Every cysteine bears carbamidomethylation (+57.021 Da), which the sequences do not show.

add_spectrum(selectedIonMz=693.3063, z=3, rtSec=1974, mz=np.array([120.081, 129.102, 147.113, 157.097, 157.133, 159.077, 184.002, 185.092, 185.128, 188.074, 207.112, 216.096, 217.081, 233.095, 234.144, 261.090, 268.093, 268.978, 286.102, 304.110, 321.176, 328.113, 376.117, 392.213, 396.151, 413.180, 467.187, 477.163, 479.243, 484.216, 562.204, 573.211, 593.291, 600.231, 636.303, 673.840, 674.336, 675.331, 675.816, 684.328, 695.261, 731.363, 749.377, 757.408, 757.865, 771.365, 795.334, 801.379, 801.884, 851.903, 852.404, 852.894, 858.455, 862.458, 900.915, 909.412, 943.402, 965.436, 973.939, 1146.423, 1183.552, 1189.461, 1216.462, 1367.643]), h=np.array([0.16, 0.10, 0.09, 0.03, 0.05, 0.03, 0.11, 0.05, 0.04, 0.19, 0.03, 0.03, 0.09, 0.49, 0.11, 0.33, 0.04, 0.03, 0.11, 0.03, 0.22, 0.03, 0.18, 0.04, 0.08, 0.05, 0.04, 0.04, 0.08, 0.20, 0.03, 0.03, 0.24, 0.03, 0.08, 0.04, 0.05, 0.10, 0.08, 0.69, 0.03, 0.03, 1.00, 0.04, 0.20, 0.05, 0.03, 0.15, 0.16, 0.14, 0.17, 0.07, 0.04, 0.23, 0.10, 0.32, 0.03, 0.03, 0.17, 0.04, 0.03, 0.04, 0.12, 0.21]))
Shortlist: unidentified
Measured neutral mass: 2076.897 Da

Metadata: The sample originates from Homo sapiens. The peptides result from digestion with trypsin. Spectra from Q Exactive, fragmentation method HCD.